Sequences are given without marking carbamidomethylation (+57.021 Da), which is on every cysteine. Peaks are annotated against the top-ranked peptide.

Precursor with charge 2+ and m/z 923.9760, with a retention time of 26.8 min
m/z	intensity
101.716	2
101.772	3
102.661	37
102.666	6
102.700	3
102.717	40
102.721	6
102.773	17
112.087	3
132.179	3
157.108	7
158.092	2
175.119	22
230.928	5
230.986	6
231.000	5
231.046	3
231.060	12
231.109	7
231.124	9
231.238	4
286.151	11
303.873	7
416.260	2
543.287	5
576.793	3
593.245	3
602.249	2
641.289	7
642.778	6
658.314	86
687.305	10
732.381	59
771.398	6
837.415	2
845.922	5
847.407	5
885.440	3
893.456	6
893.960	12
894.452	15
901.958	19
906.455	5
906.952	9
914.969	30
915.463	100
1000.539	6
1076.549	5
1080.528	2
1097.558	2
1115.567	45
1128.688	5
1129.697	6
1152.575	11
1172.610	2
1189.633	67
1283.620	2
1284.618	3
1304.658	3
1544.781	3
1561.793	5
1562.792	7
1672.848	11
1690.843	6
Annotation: y1 +R 175.119 | y3 +LQ 416.260 | y6 +NMA 732.381 | y7 +D 847.407 | y9 +TK 1076.549 | y10 +L 1189.633 | y11 +D 1304.658 | y14 +TGV 1561.793 | y15 +E 1690.843 | y15²⁺ 845.922 | b2 +RE 286.151 | b5 +TGV 543.287 | b6 +D 658.314 | b7 +L 771.398 | b9 +TK 1000.539 | b10 +D 1115.567 | b14 1544.781 | y1-H2O 157.108 | y1-NH3 158.092 | y10-NH3 1172.610 | y15-NH3²⁺ 837.415 | b6-NH3 641.289 | b10-H2O 1097.558 | parent-H2O²⁺ 914.969 | parent-NH3²⁺ 915.463 | immonium R-NH3 112.087 | y14+i 1562.792
ID: RETGVDLTKDNMALQR - 0.99
Formula: C75H131N25O27S | Calculated monoisotopic mass: 1845.9367 Da | Precursor mass error: +0.4 ppm | Explained intensity: 62% | Backbone bonds with an ion: 10 of 15 | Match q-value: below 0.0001 | From protein: Stress-70 protein, mitochondrial (HSPA9, P38646) | Species: Homo sapiens | Order taken from the database: T3-V5, T8-K9, N11-A13

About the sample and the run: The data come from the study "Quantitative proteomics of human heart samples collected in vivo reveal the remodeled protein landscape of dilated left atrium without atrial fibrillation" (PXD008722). Taxonomy: Homo sapiens. The sample: material: right atrium biopsy; clinical group: mitral valve regurgitation; fraction: 5. Digestion protease: trypsin. Spectra were acquired by HCD fragmentation; the instrument was Q Exactive.